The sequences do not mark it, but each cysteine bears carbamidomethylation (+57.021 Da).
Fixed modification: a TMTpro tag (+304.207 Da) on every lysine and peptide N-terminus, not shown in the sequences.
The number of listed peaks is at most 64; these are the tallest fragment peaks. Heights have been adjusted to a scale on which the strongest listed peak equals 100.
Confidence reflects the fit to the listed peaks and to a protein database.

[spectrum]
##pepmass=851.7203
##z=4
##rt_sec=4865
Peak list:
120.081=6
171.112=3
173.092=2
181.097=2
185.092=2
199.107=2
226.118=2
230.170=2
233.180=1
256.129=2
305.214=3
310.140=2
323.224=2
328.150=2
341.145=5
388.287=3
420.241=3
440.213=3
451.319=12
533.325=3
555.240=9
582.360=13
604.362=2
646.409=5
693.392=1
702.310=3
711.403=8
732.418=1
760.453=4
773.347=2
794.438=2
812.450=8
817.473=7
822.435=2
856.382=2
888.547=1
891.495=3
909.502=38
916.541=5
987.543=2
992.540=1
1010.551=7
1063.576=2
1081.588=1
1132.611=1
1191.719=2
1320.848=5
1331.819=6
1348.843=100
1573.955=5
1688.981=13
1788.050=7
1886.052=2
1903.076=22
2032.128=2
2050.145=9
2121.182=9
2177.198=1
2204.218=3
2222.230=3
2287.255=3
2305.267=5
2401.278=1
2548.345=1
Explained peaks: F immonium = 120.081; int TP-CO = 171.112; int AT = 173.092; int TP-H2O = 181.097; int TP = 199.107; int PQ = 226.118; whole tag = 305.214; int PTE-H2O = 310.140; int PTE = 328.150; int PQD = 341.145; b1 = 420.241; int PQDV = 440.213; y1 = 451.319; b2 = 533.325; int PQDVD = 555.240; y2 = 582.360; b3 = 646.409; y3-H2O = 693.392; int PQDVDF = 702.310; y3 = 711.403; b4 = 760.453; y4-H2O = 794.438; y4 = 812.450; b5 = 817.473; a6 = 888.547; y5-H2O = 891.495; y5 = 909.502; b6 = 916.541; y6-H2O = 992.540; y6 = 1010.551; y7-H2O = 1063.576; y7 = 1081.588; a7 = 1320.848; b7-NH3 = 1331.819; b7 = 1348.843; b9 = 1573.955; b10 = 1688.981; b11 = 1788.050; b12-NH3 = 1886.052; b12 = 1903.076; b13-H2O = 2032.128; b13 = 2050.145; b14 = 2121.182; b15-H2O = 2204.218; b15 = 2222.230; b16-H2O = 2305.267
Peptide candidates:
- DLLNGVKPQDVDFATTATPTEMK (confidence 99%)
PTMs: only the fixed ones | Chemical formula: C132[13C]21H250N30[15N]6O47S | Theoretical neutral mass: 3402.8526 Da | Cleavages seen: 21 of 22 | Neutral mass: 3402.852 Da | Order not fixed by the main ion series: P8-Q9

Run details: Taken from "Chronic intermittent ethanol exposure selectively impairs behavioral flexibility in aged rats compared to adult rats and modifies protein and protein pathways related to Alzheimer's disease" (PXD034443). The material is from Rattus norvegicus. Recorded for this sample: material: hippocampus; time: aged (70 weeks old at start); tmt mix: ethanol gavage and water gavage rats; fraction: 17. The enzyme used for digestion was trypsin. MS/MS acquired on Q Exactive HF.